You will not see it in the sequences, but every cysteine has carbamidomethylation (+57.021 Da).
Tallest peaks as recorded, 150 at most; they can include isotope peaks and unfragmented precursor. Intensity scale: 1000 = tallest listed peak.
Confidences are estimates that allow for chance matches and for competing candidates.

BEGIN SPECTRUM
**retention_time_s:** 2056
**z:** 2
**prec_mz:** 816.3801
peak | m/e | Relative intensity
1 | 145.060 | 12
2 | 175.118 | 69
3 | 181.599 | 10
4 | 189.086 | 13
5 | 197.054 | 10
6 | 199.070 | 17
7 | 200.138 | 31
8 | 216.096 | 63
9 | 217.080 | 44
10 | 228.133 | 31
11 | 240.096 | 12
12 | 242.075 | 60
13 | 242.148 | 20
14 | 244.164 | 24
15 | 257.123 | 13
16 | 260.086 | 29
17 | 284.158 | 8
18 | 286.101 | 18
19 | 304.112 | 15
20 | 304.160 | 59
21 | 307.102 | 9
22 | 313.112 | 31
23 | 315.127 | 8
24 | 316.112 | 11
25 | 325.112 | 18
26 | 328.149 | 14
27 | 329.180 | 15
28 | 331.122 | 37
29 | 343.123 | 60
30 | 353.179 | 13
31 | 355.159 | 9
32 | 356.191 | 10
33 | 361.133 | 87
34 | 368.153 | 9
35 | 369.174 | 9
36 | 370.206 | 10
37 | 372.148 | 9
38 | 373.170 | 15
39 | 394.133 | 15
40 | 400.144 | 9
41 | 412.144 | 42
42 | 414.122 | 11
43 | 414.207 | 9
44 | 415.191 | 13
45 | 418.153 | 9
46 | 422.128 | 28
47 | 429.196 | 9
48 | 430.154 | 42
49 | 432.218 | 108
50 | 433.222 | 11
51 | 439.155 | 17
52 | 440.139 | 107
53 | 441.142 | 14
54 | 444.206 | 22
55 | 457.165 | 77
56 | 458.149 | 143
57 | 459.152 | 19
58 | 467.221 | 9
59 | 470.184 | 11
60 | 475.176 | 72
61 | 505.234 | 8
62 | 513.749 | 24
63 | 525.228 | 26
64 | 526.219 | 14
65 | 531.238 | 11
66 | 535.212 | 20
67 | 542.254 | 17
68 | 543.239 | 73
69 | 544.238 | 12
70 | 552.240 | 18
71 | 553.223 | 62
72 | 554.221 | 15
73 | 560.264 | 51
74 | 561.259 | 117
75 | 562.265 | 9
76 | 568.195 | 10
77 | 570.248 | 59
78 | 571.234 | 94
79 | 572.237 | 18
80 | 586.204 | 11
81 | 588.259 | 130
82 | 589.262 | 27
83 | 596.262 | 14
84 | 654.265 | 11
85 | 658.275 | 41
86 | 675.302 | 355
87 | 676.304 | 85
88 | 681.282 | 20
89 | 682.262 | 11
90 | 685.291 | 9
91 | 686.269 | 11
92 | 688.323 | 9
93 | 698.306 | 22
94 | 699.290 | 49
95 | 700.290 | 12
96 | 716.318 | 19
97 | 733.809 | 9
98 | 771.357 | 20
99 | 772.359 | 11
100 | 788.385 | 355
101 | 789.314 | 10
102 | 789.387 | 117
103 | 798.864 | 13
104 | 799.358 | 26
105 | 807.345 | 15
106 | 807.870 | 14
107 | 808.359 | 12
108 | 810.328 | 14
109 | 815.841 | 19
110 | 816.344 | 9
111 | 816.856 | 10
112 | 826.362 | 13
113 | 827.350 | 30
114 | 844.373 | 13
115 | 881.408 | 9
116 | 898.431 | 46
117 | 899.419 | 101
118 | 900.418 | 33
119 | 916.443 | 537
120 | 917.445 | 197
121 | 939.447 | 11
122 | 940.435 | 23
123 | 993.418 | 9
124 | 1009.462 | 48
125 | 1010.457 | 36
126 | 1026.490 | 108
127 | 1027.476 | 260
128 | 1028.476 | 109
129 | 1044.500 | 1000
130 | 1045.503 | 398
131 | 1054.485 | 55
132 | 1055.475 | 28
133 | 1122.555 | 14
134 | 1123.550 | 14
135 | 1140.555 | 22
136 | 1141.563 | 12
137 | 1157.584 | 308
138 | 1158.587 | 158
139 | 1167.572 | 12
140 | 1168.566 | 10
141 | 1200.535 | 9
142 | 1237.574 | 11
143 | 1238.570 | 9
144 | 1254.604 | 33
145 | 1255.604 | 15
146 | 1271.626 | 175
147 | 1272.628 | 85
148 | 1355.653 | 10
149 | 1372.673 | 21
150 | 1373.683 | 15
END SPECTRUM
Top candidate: GSDTNIQQLNEQER (99%)
Mods: none
Precursor mass error: -5.5 ppm
Explained intensity: 84%
Cleavages seen: 12 of 13
Neutral mass: 1630.746 Da
Marked peaks:
145.060	b2
175.118	y1
189.086	int. DT-CO
199.070	int. DT-H2O
200.138	int. NI-CO
216.096	int. TN
217.080	int. DT
228.133	int. NI
242.075	b3-H2O
242.148	int. IQ
257.123	int. QQ
260.086	b3
286.101	int. SDT-H2O
304.112	int. SDT
304.160	y2
313.112	int. DTN-H2O
329.180	int. TNI
331.122	int. DTN
343.123	b4-H2O
356.191	int. NIQ
361.133	b4
370.206	int. IQQ
372.148	int. NEQ
414.207	y3-H2O
415.191	y3-NH3
418.153	int. SDTN
432.218	y3
433.222	y3 isotope
444.206	int. DTNI
457.165	b5-H2O
458.149	b5-NH3
459.152	b5-NH3 isotope
475.176	b5
513.749	y8-H2O++
560.264	a6
561.259	y4
562.265	y4 isotope
570.248	b6-H2O
571.234	b6-NH3
572.237	b6-NH3 isotope
588.259	b6
589.262	b6 isotope
658.275	y5-NH3
675.302	y5
676.304	y5 isotope
688.323	a7
698.306	b7-H2O
699.290	b7-NH3
700.290	b7-NH3 isotope
716.318	b7
771.357	y6-NH3
772.359	y6-NH3 isotope
788.385	y6
789.387	y6 isotope
807.870	prec-NH3++
826.362	b8-H2O
827.350	b8-NH3
844.373	b8
898.431	y7-H2O
899.419	y7-NH3
900.418	y7-NH3 isotope
916.443	y7
917.445	y7 isotope
939.447	b9-H2O
940.435	b9-NH3
1026.490	y8-H2O
1027.476	y8-NH3
1028.476	y8-NH3 isotope
1044.500	y8
1045.503	y8 isotope
1140.555	y9-NH3
1141.563	y9-NH3 isotope
1157.584	y9
1158.587	y9 isotope
1200.535	b11
1254.604	y10-NH3
1255.604	y10-NH3 isotope
1271.626	y10
1272.628	y10 isotope
1355.653	y11-NH3
1372.673	y11
1373.683	y11 isotope

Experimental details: Peptides were produced with trypsin as the protease. Acquired on Orbitrap Fusion Lumos with HCD.